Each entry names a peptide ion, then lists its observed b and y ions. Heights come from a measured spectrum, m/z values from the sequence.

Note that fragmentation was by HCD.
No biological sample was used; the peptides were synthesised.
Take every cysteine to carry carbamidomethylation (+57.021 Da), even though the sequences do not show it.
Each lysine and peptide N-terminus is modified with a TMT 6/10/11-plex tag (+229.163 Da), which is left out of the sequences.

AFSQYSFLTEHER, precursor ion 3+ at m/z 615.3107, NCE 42
175.119 [60.0] y1
221.114 [7.0] y3(2+)
285.635 [1.0] y4(2+)
301.207 [59.0] b1
304.162 [17.0] y2
336.159 [5.0] y5(2+)
392.701 [3.0] y6(2+)
441.220 [49.0] y3
448.276 [74.0] b2
535.308 [70.0] b3
570.263 [19.0] y4
663.366 [100.0] b4
671.311 [59.0] y5
784.395 [30.0] y6
826.430 [18.0] b5
913.462 [16.0] b6
931.463 [16.0] y7
1018.495 [15.0] y8
1060.530 [2.0] b7
1181.559 [3.0] y9

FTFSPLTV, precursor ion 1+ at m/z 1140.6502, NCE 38
219.134 [9.0] y2
332.218 [1.0] y3
377.239 [77.0] b1
429.271 [6.0] y4
478.286 [100.0] b2
516.303 [1.0] y5
625.355 [73.0] b3
712.387 [66.0] b4
809.440 [4.0] b5
922.524 [8.0] b6
1023.571 [3.0] b7

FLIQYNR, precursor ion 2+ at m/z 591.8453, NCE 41
175.119 [49.0] y1
289.162 [7.0] y2
377.239 [58.0] b1
452.225 [10.0] y3
490.323 [100.0] b2
580.284 [11.0] y4
603.407 [59.0] b3
693.368 [13.0] y5
731.465 [35.0] b4
806.452 [18.0] y6
894.529 [3.0] b5

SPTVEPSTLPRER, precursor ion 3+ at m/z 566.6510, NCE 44
175.119 [48.0] y1
279.161 [13.0] y4(2+)
304.162 [10.0] y2
317.202 [83.0] b1
335.703 [5.0] y5(2+)
386.227 [3.0] y6(2+)
414.255 [2.0] b2
429.743 [3.0] y7(2+)
460.263 [2.0] y3
478.270 [43.0] y8(2+)
515.303 [100.0] b3
542.791 [3.0] y9(2+)
557.315 [18.0] y4
592.325 [2.0] y10(2+)
614.371 [44.0] b4
642.849 [1.0] y11(2+)
670.399 [6.0] y5
691.375 [5.0] y12(2+)
743.414 [31.0] b5
762.417 [1.0] b12(2+)
771.447 [6.0] y6
840.466 [1.0] b6
858.479 [5.0] y7
927.498 [1.0] b7
955.532 [13.0] y8
1028.546 [1.0] b8
1084.575 [2.0] y9